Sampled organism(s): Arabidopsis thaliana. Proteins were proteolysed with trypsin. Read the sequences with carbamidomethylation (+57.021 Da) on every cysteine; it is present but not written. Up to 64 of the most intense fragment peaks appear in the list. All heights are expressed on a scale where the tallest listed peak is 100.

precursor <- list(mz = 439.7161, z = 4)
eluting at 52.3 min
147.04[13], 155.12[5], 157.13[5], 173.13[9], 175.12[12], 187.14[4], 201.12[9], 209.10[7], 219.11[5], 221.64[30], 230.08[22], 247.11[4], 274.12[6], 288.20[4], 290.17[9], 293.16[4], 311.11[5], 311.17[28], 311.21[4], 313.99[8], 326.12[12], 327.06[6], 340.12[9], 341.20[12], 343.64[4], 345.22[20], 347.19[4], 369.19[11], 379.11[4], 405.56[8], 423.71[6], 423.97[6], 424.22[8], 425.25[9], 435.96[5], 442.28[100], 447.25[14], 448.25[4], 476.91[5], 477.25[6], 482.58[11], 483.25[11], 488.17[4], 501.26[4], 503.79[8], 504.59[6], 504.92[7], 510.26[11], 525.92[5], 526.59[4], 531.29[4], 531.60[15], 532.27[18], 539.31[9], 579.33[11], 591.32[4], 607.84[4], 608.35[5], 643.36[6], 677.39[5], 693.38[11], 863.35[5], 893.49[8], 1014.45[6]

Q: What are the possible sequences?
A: YM(ox)CAHAISLNHPGIR (confidence 0.99)

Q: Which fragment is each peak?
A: y4 (442.28) | y4²⁺ (221.64) | y3 (345.22) | y14³⁺ (531.60) | y8²⁺ (447.25) | y1 (175.12) | y6 (693.38) | y13³⁺ (482.58) | y5 (579.33) | int IS-CO (173.13) | int IS (201.12) | b5²⁺ (340.12) | y10²⁺ (539.31) | y4-NH3 (425.25) | y5²⁺ (290.17) | y8 (893.49) | precursor-CH4SO⁴⁺ 13C2 (424.22) | y9²⁺ (503.79) | y11³⁺ (405.56) | int AH (209.10) | precursor-CH4SO⁴⁺ 13C (423.97) | precursor-CH4SO⁴⁺ (423.71) | y12²⁺ (643.36) | b7 (863.35) | b2 (311.11) | y2 (288.20) | y6²⁺ (347.19) | b2-CH4SO (247.11) | y11²⁺ (607.84)

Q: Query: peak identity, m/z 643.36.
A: Ion y12²⁺ is the peak at m/z 643.36: the last 12 residues (AHAISLNHPGIR), charge 2+.

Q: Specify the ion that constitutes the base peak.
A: Identity of m/z 442.28: y4 - the last 4 residues (PGIR), charge 1+.

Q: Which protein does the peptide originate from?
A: Transducin/WD40 repeat-like superfamily protein (TWD40-2, F4KIH8), residues 886 to 900 (other genes whose proteins hold it: 6).

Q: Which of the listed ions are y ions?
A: y1, y2, y3, y4, y5, y6, y8, y9, y10, y11, y12, y13 and y14.